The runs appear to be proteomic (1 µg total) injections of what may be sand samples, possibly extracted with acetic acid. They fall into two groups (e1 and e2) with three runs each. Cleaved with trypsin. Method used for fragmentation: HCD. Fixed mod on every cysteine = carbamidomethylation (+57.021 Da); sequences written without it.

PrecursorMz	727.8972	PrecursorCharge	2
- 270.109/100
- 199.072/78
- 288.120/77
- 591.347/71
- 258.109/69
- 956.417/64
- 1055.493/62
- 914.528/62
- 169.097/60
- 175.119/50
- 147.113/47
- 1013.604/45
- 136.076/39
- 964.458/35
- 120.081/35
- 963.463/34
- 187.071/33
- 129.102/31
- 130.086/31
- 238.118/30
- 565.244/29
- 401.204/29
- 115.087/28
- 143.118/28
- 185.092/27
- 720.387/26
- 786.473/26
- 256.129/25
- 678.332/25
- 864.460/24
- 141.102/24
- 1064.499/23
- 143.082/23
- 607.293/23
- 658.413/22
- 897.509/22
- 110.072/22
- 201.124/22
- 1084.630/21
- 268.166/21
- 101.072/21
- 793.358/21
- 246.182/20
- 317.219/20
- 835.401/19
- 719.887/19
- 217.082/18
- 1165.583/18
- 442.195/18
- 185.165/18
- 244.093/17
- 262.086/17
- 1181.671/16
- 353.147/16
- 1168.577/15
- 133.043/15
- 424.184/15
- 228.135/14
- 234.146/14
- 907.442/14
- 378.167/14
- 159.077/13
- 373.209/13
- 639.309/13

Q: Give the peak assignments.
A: 147.11 -> y1 +K, 246.18 -> y2 +V, 317.22 -> y3 +A, 658.41 -> y6 +DLL, 786.47 -> y7 +Q, 914.53 -> y8 +Q, 1013.60 -> y9 +V, 1084.63 -> y10 +A, 1181.67 -> y11 +P, 591.35 -> y11++, 187.07 -> b2 +AD, 442.20 -> b5 +SPA, 129.10 -> y1-H2O, 130.09 -> y1-NH3, 897.51 -> y8-NH3, 353.15 -> b4-H2O, 424.18 -> b5-H2O, 159.08 -> a2, 238.12 -> SPA-H2O internal, 256.13 -> SPA internal, 268.17 -> PAV internal, 639.31 -> PAVQQD internal, 101.07 -> immonium Q

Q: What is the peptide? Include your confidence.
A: ADSPAVQQDLLAVK
Conf.: 99%

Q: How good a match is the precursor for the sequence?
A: Theoretical m/z = 727.8961, thus error = +1.5 ppm.

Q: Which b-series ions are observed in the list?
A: b2 and b5.